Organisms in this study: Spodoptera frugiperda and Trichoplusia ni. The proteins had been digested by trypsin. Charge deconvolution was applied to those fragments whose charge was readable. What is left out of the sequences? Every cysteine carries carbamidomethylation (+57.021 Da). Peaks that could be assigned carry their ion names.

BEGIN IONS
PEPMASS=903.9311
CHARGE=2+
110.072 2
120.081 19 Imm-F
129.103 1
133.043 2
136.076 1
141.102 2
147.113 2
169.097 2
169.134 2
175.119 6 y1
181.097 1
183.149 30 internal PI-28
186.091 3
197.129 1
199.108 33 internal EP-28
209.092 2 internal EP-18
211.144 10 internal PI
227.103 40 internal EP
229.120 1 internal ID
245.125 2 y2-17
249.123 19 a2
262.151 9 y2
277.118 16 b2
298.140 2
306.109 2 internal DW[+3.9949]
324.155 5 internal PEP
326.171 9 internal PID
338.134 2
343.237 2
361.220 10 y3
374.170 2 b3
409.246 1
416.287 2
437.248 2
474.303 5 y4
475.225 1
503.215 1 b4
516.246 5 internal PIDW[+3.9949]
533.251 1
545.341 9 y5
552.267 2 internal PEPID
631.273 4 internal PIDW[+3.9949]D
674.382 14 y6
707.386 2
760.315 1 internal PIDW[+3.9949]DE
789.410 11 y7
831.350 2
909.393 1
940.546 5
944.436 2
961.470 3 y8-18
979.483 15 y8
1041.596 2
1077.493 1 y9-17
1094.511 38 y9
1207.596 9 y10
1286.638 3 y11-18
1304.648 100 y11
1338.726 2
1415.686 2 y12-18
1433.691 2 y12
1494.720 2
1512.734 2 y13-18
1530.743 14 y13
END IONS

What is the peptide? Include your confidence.
FEPEPIDW[+3.9949]DEAIVSR, probability 0.90

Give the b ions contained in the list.
b2, b3 and b4.

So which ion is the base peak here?
The ion observed at m/z 1304.648 is y11. It represents the last 11 residues (PIDWDEAIVSR), charge 1+.